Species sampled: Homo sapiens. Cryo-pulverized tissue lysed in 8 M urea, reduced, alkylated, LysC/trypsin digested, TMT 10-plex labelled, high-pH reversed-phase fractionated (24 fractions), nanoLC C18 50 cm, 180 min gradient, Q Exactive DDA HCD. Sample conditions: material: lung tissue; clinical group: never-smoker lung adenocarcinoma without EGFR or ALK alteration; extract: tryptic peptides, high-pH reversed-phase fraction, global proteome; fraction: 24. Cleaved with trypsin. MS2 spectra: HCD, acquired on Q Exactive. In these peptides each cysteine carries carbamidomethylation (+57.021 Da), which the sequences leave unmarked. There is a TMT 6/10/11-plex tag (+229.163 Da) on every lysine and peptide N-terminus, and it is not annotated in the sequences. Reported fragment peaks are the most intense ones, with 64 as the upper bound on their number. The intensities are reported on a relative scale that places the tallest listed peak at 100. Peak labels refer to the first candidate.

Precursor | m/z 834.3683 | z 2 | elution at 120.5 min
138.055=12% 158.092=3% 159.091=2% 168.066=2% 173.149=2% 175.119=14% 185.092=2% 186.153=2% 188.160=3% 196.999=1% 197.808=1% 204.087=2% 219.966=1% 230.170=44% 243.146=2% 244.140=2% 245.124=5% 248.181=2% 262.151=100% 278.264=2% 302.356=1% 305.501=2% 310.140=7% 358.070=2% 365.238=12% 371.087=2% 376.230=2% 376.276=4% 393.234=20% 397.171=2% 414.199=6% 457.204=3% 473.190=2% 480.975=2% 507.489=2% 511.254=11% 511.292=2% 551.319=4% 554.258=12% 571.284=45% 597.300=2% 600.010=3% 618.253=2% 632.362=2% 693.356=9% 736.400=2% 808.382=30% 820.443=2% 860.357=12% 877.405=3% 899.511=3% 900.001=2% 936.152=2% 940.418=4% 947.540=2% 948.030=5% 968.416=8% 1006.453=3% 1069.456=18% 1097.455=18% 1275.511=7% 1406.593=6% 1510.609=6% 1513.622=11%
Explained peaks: 175.12 y1, 262.15 y2, 571.28 y5, 860.36 y7, 1275.51 y10, 393.23 b1, 693.36 b3, 808.38 b4, 968.42 b5, 1097.46 b6, 1406.59 b9, 158.09 y1-NH3, 244.14 y2-H2O, 245.12 y2-NH3, 457.20 y4-NH3, 554.26 y5-NH3, 365.24 a1, 551.32 a2, 940.42 a5, 1069.46 a6, 310.14 int. PPD, 397.17 int. PPDS, 159.09 imm. W, 230.17 intact tag
Best match: YWNDCEPPDSR [firm]
Modified residues: only the fixed ones; Formula: C69[13C]4H103N18[15N]O24S; Mass error: -1.7 ppm; Intensity explained: 76%; Bond coverage: 7 of 10; From protein: Histidine-rich glycoprotein (HRG, P04196); Protein positions: 85-95; Measured neutral mass: 1666.722 Da; Order not fixed by the main ion series: W2-N3, P7-D9